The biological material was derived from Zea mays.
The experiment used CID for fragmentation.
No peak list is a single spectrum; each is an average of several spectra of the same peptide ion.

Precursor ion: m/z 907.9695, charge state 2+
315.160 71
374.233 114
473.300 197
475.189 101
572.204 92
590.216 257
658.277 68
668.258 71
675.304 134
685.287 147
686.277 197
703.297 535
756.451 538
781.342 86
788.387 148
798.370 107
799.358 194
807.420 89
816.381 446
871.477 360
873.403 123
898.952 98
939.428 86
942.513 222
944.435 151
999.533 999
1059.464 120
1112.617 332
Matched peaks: {"374.233": "y3 +NLK", "473.300": "y4 +V", "756.451": "y7 +PSV", "871.477": "y8 +D", "942.513": "y9 +A", "999.533": "y10 +G", "1112.617": "y11 +L", "807.420": "y15(2+)", "315.160": "b3 +SNL", "475.189": "b4 +C[+57.0215]", "590.216": "b5 +D", "703.297": "b6 +L", "816.381": "b7 +L", "873.403": "b8 +G", "944.435": "b9 +A", "1059.464": "b10 +D", "572.204": "b5-18", "685.287": "b6-18", "686.277": "b6-17", "798.370": "b7-18", "799.358": "b7-17", "675.304": "a6", "788.387": "a7", "898.952": "p-18(2+)"}
First choice: SNLC[+57.0215]DLLGADPSVVNLK
Chance of being right: 0.99
PTMs: carbamidomethylation on C4 | Formula: C77H131N21O27S | Calculated mass: 1813.9244 Da